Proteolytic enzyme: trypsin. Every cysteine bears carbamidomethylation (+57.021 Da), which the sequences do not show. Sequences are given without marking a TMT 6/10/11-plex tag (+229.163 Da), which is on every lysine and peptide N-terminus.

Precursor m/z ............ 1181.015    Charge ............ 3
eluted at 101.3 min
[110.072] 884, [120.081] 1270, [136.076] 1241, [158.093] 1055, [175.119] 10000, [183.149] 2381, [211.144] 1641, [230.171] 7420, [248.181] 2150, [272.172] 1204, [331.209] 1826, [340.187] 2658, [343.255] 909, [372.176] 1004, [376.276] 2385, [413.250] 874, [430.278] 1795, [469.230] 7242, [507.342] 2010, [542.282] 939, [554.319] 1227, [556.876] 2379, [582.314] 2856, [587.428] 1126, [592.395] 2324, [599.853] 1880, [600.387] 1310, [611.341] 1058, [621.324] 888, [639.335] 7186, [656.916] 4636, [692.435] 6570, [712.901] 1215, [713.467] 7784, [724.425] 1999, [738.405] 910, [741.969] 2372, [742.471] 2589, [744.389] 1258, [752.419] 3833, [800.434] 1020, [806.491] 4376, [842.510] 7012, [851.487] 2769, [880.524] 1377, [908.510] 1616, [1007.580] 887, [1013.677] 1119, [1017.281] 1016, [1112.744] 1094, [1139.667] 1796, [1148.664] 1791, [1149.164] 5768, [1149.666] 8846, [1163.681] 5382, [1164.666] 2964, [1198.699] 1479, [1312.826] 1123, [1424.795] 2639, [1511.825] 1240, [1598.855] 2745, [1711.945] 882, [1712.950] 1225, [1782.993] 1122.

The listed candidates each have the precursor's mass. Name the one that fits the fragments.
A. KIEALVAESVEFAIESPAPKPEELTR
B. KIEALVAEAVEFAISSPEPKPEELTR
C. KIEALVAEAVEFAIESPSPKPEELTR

Choice B, KIEALVAEAVEFAISSPEPKPEELTR. Matching b and y ions: 12 for A, 21 for B and 18 for C.

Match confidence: 0.99
Peaks accounted for: 175.12 = y_1 +R; 744.39 = y_6; 1198.70 = y_8 +PK; 599.85 = y_8^2; 1424.80 = y_10 +PE; 712.90 = y_10^2; 1511.83 = y_11 +S; 1598.86 = y_12 +S; 1711.95 = y_13 +I; 1782.99 = y_14 +A; 587.43 = b_1 +K; 1013.68 = b_5; 507.34 = b_5^2; 1112.74 = b_6 +V; 556.88 = b_6^2; 592.40 = b_7^2 +A; 1312.83 = b_8 +E; 656.92 = b_8^2; 692.44 = b_9^2 +A; 741.97 = b_10^2 +V; 806.49 = b_11^2 +E; 158.09 = y_1-NH3; 372.18 = int(EEL); 469.23 = int(PEEL); 120.08 = imm F; 230.17 = intact tag; 742.47 = b_10^2 isotope; 1712.95 = y_13 isotope